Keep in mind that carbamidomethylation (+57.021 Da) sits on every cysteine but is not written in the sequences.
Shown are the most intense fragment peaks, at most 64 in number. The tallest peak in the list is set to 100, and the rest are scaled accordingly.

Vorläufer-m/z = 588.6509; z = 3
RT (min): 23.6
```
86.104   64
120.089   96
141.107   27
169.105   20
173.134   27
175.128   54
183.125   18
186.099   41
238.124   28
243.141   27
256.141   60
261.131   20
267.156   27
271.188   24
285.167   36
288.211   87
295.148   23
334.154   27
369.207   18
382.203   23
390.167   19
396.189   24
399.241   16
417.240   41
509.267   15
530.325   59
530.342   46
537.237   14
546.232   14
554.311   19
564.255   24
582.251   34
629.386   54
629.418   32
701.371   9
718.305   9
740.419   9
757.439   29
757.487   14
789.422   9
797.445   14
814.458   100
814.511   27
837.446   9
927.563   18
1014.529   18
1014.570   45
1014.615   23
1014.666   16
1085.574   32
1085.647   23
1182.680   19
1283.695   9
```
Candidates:
  ADFFTPASLGQVLEIR (fairly high)
PTMs: none | Formula: C81H126N20O24 | Theoretical neutral mass: 1762.9254 Da | Error: +3.1 ppm | Matched intensity: 34% | Bonds covered: 11 of 15 | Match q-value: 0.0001 | Protein's organism: Helicobacter pylori
Assigned peaks: y7 at 814.458; y4 at 530.325; y5 at 629.386; y9 at 1014.570; y3 at 417.240; b5 at 582.251; y6 at 757.439; int(FFT) at 396.189; b5-18 at 564.255; y10 at 1085.647; y11 at 1182.680; int(PASL) at 369.207; y8 at 927.563; y3-18 at 399.241; y7-17 at 797.445; y6-17 at 740.419; y14^2 at 789.422; y12 at 1283.695

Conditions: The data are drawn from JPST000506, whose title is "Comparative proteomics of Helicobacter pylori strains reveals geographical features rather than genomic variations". Conditions of this sample: organism: Helicobacter pylori. Proteolysis: trypsin.